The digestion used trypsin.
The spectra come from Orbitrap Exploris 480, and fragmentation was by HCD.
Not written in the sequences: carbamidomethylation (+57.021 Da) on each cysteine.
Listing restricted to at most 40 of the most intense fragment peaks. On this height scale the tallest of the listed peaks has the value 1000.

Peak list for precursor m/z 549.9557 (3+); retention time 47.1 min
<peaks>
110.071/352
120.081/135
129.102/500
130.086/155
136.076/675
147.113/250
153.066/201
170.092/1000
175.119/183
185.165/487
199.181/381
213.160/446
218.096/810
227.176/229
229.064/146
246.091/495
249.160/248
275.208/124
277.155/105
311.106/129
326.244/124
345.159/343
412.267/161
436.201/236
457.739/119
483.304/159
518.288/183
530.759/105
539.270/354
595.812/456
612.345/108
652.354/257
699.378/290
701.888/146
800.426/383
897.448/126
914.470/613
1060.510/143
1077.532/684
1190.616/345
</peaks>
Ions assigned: 147.113 y1 +K, 275.208 y2 +K, 412.267 y3 +H, 483.304 y4 +A, 612.345 y5 +E, 699.378 y6 +S, 800.426 y7 +T, 914.470 y8 +N, 457.739 y8++, 1077.532 y9 +Y, 539.270 y9++, 1190.616 y10 +L, 595.812 y10++, 652.354 y11++ +I, 701.888 y12++ +V, 246.091 b2 +NM, 345.159 b3 +V, 129.102 y1-H2O, 130.086 y1-NH3, 897.448 y8-NH3, 1060.510 y9-NH3, 530.759 y9-NH3++, 229.064 b2-NH3, 218.096 a2, 185.165 int VI-CO, 199.181 int IL-CO, 213.160 int VI, 227.176 int IL, 249.160 int LY-CO, 277.155 int LY, 326.244 int VIL, 110.071 imm(H), 136.076 imm(Y)
Sequences that fit:
1) NMVILYNTSEAHKK, 0.99
PTMs: none
Molecular formula: C72H118N20O22S
Calculated mass: 1646.8450 Da
Share of listed intensity explained: 83%
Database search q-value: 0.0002
Precursor neutral mass: 1646.845 Da
Order not fixed by the main ion series: N1-M2